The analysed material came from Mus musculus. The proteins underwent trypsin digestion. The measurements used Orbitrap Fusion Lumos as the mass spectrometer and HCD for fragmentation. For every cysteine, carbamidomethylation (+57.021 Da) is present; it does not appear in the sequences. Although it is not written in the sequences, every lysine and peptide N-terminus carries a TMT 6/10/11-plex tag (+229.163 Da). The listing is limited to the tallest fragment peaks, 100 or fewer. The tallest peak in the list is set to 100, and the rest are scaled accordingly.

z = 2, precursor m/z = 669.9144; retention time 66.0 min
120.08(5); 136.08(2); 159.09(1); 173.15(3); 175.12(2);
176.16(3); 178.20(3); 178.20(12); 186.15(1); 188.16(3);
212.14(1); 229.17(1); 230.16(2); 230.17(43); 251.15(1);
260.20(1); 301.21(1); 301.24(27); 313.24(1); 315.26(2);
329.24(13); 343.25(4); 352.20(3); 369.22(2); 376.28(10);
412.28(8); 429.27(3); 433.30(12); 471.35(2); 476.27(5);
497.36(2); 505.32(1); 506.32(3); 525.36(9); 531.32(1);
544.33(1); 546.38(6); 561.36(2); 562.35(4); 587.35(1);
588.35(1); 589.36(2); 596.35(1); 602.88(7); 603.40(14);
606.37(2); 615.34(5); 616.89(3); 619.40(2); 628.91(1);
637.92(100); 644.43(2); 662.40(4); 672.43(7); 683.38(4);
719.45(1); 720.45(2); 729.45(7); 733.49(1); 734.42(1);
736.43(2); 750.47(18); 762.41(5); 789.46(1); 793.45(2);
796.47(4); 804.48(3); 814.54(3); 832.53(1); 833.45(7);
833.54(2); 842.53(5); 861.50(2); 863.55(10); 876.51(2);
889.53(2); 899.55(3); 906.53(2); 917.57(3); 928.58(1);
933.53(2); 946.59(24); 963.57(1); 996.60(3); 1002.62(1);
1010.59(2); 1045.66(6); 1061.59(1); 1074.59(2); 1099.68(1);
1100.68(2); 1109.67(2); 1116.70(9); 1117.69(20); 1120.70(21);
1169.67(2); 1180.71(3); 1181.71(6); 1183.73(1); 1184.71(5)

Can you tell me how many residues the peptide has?
It has 8 residues.

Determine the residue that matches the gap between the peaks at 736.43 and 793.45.
Delta = 57.02; match: glycine (G) (residue mass 57.02).

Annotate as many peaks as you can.
ion	m/z
y1	376.28
y2	433.30
y3	546.38
y4	603.40
y5	750.47
y6	863.55
y7	1010.59
b1	329.24
b2	476.27
b3	589.36
b4	736.43
b5	793.45
b6	906.53
y7-CH4SO	946.59
b2-CH4SO	412.28
b3-CH4SO	525.36
b4-CH4SO	672.43
b5-CH4SO	729.45
b6-CH4SO	842.53
b7-CH4SO	899.55
a1	301.24
a3	561.36
precursor-CH4SO²⁺	637.92
F immonium	120.08
tag ion	230.17

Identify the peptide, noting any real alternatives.
1. VM[Oxidation]LFGLGK, probability 99%